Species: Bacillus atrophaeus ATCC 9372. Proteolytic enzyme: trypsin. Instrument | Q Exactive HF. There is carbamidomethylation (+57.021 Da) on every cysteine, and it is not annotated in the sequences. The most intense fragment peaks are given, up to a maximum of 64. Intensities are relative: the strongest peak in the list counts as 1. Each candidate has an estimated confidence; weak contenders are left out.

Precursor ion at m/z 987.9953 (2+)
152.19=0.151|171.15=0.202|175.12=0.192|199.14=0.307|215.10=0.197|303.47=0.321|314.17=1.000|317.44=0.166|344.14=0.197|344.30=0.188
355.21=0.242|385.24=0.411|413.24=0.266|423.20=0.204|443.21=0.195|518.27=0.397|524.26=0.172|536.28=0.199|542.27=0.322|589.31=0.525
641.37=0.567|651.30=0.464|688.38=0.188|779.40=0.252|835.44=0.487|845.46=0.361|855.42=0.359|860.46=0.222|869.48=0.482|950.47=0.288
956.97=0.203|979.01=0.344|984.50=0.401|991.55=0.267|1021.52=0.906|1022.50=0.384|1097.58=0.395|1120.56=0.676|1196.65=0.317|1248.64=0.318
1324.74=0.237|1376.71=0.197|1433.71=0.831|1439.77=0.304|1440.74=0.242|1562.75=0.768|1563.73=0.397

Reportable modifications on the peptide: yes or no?
No modifications to list.

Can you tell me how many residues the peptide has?
18 residues in total.

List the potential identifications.
VVDVEGQQVADFVAYHAK
Match probability: 0.99

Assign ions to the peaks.
171.15 (a2), 199.14 (b2), 215.10 (internal-VD), 314.17 (b3), 344.14 (internal-DVE), 355.21 (y3), 385.24 (a4), 413.24 (b4), 443.21 (internal-VDVE), 518.27 (y4), 589.31 (y5), 688.38 (y6), 835.44 (y7), 855.42 (b8), 950.47 (y8), 1021.52 (y9), 1120.56 (y10), 1248.64 (y11), 1433.71 (y13), 1562.75 (y14)

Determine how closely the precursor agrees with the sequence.
The expected m/z is 987.9996, making the error -4.4 ppm.

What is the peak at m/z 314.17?
The m/z 314.17 peak is b3, meaning the first 3 residues (VVD), charge 1+.

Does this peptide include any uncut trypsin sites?
The peptide contains none.